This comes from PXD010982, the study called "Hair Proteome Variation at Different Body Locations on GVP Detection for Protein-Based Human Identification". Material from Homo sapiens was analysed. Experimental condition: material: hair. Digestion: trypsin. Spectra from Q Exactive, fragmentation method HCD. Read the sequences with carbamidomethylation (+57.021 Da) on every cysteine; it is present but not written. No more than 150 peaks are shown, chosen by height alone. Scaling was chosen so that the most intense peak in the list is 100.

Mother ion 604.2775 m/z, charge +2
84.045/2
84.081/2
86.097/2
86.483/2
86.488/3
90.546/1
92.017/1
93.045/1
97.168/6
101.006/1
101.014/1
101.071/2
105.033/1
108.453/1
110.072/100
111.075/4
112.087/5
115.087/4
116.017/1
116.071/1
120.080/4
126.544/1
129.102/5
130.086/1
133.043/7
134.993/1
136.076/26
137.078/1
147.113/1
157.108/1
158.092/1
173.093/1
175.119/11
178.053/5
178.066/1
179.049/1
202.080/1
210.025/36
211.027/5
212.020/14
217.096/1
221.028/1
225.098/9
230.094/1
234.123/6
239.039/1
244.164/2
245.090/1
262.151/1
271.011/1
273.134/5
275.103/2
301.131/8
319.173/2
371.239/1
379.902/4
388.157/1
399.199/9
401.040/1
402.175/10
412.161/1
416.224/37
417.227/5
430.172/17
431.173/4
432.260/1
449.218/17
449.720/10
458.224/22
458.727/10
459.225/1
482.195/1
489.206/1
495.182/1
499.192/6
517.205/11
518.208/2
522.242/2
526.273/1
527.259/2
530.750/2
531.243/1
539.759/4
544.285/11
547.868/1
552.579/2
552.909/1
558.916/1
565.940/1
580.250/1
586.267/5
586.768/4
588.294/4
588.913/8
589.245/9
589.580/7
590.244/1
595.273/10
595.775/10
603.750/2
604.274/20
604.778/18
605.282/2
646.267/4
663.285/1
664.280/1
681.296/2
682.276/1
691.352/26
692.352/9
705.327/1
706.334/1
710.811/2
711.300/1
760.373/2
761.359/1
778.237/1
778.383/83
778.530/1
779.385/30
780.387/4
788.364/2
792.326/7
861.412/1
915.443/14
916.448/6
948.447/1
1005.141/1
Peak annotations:
* 84.05 = immonium Q-NH3
* 101.07 = immonium Q
* 110.07 = immonium H
* 111.08 = immonium H M+1
* 112.09 = immonium R-NH3
* 120.08 = immonium F
* 136.08 = immonium Y
* 137.08 = immonium Y M+1
* 157.11 = y1-H2O+
* 158.09 = y1-NH3+
* 175.12 = y1+
* 225.10 = internal HS
* 262.15 = y2+
* 273.13 = internal YH-CO
* 275.10 = b2-H2O+
* 301.13 = internal YH
* 319.17 = y3+
* 388.16 = b6-NH3++
* 399.20 = y4-NH3+
* 402.18 = a3+
* 412.16 = b3-H2O+
* 416.22 = y4+
* 417.23 = y4+ M+1
* 430.17 = b3+
* 431.17 = b3+ M+1
* 449.22 = y8-H2O++
* 449.72 = y8-H2O++ M+1
* 458.22 = y8++
* 458.73 = y8++ M+1
* 459.23 = y8++ M+2
* 489.21 = a4+
* 499.19 = b4-H2O+
* 517.21 = b4+
* 518.21 = b4+ M+1
* 526.27 = y5-H2O+
* 527.26 = y5-NH3+
* 530.75 = y9-H2O++
* 531.24 = y9-NH3++
* 539.76 = y9++
* 544.29 = y5+
* 595.27 = p-H2O++
* 595.78 = p-H2O++ M+1
* 604.27 = p++
* 604.78 = p++ M+1
* 605.28 = p++ M+2
* 646.27 = b5-H2O+
* 664.28 = b5+
* 691.35 = y6+
* 692.35 = y6+ M+1
* 760.37 = y7-H2O+
* 761.36 = y7-NH3+
* 778.38 = y7+
* 779.39 = y7+ M+1
* 780.39 = y7+ M+2
* 792.33 = b6+
* 915.44 = y8+
* 916.45 = y8+ M+1
Peptide: (ac)-SYHSFQPGSR, 99%
Chemical formula: C53H74N16O17 | Calculated monoisotopic mass: 1206.5418 Da | Matched intensity: 75% | Bond coverage: 9 of 9 | Organism: Homo sapiens | Residues whose order the peaks leave open: none